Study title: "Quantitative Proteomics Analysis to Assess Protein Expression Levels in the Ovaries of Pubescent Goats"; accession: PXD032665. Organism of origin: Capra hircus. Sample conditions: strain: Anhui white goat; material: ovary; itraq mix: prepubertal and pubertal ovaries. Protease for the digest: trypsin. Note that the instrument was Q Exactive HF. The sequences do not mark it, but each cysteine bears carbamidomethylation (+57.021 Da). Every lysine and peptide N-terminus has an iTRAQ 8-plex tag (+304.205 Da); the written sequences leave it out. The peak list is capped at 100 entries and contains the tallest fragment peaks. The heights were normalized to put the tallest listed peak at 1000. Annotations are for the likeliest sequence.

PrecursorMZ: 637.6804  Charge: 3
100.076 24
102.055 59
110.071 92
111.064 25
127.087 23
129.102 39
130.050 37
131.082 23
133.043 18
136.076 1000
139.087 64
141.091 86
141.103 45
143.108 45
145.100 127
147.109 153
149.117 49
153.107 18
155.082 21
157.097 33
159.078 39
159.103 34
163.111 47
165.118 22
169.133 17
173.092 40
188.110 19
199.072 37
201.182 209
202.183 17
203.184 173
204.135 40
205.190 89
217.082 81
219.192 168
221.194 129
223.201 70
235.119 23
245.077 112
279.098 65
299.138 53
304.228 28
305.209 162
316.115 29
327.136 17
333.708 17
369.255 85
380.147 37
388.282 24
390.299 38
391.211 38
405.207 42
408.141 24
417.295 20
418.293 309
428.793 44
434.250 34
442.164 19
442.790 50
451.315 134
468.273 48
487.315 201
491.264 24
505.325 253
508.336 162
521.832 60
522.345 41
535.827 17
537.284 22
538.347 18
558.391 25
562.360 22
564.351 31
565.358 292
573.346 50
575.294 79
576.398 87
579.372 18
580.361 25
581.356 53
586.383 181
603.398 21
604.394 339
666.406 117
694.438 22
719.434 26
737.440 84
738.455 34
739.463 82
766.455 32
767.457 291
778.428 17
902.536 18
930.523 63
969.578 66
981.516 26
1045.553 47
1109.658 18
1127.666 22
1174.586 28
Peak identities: y1 = 451.315, y2 = 508.336, y3 = 565.358, y4 = 666.406, y4^2 = 333.708, y5 = 737.440, y7 = 981.516, y7^2 = 491.264, b1 = 418.293, b2 = 505.325, b3 = 604.394, b4 = 767.457, b5 = 930.523, b6 = 1045.553, b7 = 1174.586, y5-18 = 719.434, b2-18 = 487.315, b3-18 = 586.383, a1 = 390.299, a3 = 576.398, a4 = 739.463, internal AT-18 = 155.082, internal AT = 173.092, internal N(+0.98)E-28 = 217.082, internal N(+0.98)E = 245.077, internal YN(+0.98) = 279.098, internal N(+0.98)EA = 316.115, internal YN(+0.98)E = 408.141, imm E = 102.055, imm Y = 136.076, tag ion = 305.209
Interpretation: ISVYYN(+0.98)EATGGK 99%
Mods: deamidation on N6; Formula: C72[13C]14H135N19[15N]2O27; Monoisotopic mass: 1910.0247 Da; Precursor neutral mass: 1910.019 Da; Order taken from the database: none